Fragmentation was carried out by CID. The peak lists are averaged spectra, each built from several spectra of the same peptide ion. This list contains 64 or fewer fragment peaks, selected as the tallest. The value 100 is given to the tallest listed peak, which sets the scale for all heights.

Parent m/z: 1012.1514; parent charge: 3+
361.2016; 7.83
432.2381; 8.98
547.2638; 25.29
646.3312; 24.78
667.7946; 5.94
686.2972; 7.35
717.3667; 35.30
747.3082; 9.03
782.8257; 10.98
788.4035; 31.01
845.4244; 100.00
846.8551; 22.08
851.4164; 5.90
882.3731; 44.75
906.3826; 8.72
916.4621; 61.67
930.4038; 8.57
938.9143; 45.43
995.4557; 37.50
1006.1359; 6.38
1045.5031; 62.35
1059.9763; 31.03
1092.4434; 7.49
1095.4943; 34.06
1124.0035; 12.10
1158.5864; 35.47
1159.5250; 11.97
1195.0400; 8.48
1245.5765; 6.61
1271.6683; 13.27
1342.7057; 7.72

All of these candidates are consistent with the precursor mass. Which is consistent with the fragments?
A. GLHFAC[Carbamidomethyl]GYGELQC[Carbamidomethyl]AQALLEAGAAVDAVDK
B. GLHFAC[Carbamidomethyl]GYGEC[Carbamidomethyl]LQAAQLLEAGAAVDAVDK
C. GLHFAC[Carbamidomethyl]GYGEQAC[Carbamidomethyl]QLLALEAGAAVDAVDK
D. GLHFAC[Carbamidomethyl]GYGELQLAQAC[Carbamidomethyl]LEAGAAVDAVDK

Option A, GLHFAC[Carbamidomethyl]GYGELQC[Carbamidomethyl]AQALLEAGAAVDAVDK.

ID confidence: 99%
Explained peaks:
y3: 361.2016
y4: 432.2381
y5: 547.2638
y6: 646.3312
b6: 686.2972
y7: 717.3667
b13 2+: 747.3082
b14 2+: 782.8257
y8: 788.4035
y9: 845.4244
b15 2+: 846.8551
y17 2+: 851.4164
b16 2+: 882.3731
b8: 906.3826
y10: 916.4621
b17-NH3 2+: 930.4038
b17 2+: 938.9143
b18 2+: 995.4557
parent-H2O 3+: 1006.1359
y11: 1045.5031
b19 2+: 1059.9763
b10: 1092.4434
b20 2+: 1095.4943
b21 2+: 1124.0035
y12: 1158.5864
b22 2+: 1159.5250
b23 2+: 1195.0400
y13: 1271.6683
y14: 1342.7057